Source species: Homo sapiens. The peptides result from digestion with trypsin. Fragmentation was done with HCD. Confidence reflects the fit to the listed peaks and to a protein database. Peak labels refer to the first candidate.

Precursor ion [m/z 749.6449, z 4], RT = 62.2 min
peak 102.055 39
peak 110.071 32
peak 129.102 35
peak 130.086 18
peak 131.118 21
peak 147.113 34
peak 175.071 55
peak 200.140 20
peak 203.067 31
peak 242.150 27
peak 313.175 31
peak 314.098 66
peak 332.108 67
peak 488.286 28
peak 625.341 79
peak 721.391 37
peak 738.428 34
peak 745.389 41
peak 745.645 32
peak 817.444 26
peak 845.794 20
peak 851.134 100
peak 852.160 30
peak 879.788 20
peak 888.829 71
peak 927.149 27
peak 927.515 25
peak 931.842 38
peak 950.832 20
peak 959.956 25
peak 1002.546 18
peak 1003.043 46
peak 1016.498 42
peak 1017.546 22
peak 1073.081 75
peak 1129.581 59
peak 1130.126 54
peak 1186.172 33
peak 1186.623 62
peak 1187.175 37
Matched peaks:
mz,ion
102.055,imm. E
110.071,imm. H
129.102,y1-18
130.086,y1-17
147.113,y1
175.071,a2
200.140,y2-18
203.067,b2
313.175,y6^2
314.098,b3-18
332.108,b3
488.286,y5
625.341,y6
738.428,y7
745.389,p-17^4
745.645,p-17^4 isotope
817.444,y22^3
851.134,y23^3
888.829,y24^3
931.842,y25^3
959.956,b17^2
1016.498,b18^2
1129.581,b20^2
Best candidate: DSEITSTRDELLSARDEILLLHQAAAK (90%)
Chemical formula: C127H215N37O46
Mass error: -3.9 ppm
Backbone bonds with an ion: 10 of 26
Protein: Sarcolemmal membrane-associated protein (SLMAP, Q14BN4)
Precursor neutral mass: 2994.550 Da